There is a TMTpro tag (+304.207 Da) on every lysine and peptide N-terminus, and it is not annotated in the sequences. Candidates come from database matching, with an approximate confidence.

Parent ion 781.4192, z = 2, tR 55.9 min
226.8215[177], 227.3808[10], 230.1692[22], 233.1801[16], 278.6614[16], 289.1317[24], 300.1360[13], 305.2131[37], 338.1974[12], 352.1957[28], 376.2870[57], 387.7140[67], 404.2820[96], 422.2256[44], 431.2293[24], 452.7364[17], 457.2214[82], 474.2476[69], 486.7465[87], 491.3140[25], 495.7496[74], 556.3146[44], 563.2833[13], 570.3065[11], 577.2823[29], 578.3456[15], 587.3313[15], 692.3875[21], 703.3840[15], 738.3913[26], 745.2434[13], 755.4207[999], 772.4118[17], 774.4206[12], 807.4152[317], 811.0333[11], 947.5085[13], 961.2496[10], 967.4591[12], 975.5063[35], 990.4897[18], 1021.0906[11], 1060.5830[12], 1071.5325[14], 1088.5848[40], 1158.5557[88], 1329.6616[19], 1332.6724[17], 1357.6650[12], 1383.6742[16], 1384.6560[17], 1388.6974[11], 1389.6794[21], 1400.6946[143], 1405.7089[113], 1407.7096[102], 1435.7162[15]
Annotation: 474.2476 is y4 | 587.3313 is y5 +L | 755.4207 is y7 +PA | 1071.5325 is y10 +SND | 1158.5557 is y11 +S | 404.2820 is b1 +V | 491.3140 is b2 +S | 578.3456 is b3 +S | 692.3875 is b4 +N | 807.4152 is b5 +D | 975.5063 is b7 +PA | 1088.5848 is b8 +L | 289.1317 is y2-NH3 | 457.2214 is y4-NH3 | 570.3065 is y5-NH3 | 738.3913 is y7-NH3 | 967.4591 is y9-NH3 | 376.2870 is a1 | 947.5085 is a7 | 772.4118 is p-H2O^2 | 300.1360 is int PAM | 305.2131 is intact tag
Interpretation: VSSNDPALPAMR (99%)
Elemental formula: C60[13C]7H113N17[15N]2O21S; Explained intensity: 61%; Bond coverage: 7 of 11; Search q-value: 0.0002

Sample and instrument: Material from Bdellovibrio bacteriovorus HD100 was analysed. Conditions of this sample: strain: HD100 and K-12 MG1655; material: cell pellet; genotype: wild type; medium: Ca/HEPES buffer. Enzyme: trypsin. Instrument | Orbitrap Fusion Lumos.